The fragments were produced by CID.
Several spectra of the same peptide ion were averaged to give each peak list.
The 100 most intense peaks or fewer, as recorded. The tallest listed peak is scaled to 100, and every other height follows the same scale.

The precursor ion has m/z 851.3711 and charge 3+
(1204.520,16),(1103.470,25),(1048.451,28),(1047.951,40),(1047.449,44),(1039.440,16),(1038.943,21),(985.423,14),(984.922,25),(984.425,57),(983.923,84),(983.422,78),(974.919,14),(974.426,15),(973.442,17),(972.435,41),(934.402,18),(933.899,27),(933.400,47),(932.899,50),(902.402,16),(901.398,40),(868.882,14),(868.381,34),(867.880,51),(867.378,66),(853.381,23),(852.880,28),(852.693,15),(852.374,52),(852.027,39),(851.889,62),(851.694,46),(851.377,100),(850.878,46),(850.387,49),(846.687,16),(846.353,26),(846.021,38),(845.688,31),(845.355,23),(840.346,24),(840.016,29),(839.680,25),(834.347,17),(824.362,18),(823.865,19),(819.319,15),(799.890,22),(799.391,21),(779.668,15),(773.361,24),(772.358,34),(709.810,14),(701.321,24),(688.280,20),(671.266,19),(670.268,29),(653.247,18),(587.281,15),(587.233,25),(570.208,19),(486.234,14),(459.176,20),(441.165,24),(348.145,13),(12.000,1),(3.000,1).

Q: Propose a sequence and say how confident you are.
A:
1. ESNQQTMSDLDVTMAEANTSHSR | 99%

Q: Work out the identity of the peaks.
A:
  441.165 b4-H2O
  459.176 b4
  486.234 y4
  570.208 b5-NH3
  587.233 b5
  587.281 y5
  670.268 b6-H2O
  671.266 b6-H2O+i
  688.280 b6
  701.321 y6
  709.810 y13(2+)
  772.358 y7
  773.361 y7+i
  819.319 b7
  823.865 y15(2+)
  824.362 y15(2+)+i
  845.355 prec-H2O(3+)
  845.688 prec-H2O(3+)+i
  846.021 prec-H2O(3+)+2i
  846.353 prec-H2O(3+)+3i
  867.378 y16(2+)
  867.880 y16(2+)+i
  868.381 y16(2+)+2i
  868.882 y16(2+)+3i
  901.398 y8
  902.402 y8+i
  932.899 y17(2+)
  933.400 y17(2+)+i
  933.899 y17(2+)+2i
  934.402 y17(2+)+3i
  972.435 y9
  973.442 y9+i
  983.422 y18(2+)
  983.923 y18(2+)+i
  984.425 y18(2+)+2i
  984.922 y18(2+)+3i
  1038.943 y19-NH3(2+)
  1039.440 y19-NH3(2+)+i
  1047.449 y19(2+)
  1047.951 y19(2+)+i
  1048.451 y19(2+)+2i
  1103.470 y10
  1204.520 y11

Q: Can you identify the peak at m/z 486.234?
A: The peak at m/z 486.234 is assigned to y4, which represents the last 4 residues (SHSR), charge 1+.

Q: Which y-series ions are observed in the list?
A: y4, y5, y6, y7, y8, y9, y10, y11, y13, y15, y16, y17, y18 and y19.

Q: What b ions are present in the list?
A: b4, b5, b6 and b7.